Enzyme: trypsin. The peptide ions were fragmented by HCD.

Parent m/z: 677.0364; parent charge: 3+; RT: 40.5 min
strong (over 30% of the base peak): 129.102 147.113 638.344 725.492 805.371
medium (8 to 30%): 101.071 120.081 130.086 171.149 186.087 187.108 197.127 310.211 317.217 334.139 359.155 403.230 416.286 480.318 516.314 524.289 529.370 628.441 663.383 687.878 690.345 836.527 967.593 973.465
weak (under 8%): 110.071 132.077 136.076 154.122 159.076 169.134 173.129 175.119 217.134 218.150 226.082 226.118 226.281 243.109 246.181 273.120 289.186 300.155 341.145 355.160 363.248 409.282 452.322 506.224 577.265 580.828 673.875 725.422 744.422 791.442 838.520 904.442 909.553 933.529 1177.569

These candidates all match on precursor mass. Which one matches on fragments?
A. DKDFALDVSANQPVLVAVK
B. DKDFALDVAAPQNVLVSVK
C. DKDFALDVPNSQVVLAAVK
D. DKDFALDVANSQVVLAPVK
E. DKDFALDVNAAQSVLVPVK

DKDFALDVSANQPVLVAVK, listed as A. Series b and y, matched ions: 15 for A, 8 for B, 9 for C, 10 for D and 8 for E.

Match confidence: 0.99
Fragment ions: Q immonium at 101.071, F immonium at 120.081, y1-H2O at 129.102, y1-NH3 at 130.086, y1 at 147.113, internal-SA at 159.076, internal-PV-CO at 169.134, internal-AN at 186.087, internal-VS at 187.108, internal-PV at 197.127, b2-H2O at 226.118, internal-NQ at 243.109, y2 at 246.181, internal-SAN at 273.120, internal-ALD at 300.155, internal-PVL at 310.211, y3 at 317.217, internal-DFA at 334.139, b3-H2O at 341.145, b3 at 359.155, y7²⁺ at 363.248, internal-PVLV at 409.282, y4 at 416.286, internal-PVLVA at 480.318, b4 at 506.224, y5 at 529.370, b5 at 577.265, y6 at 628.441, b6 at 690.345, y7 at 725.492, b7 at 805.371, y8-NH3 at 836.527, b8 at 904.442, y9 at 967.593, b9-H2O at 973.465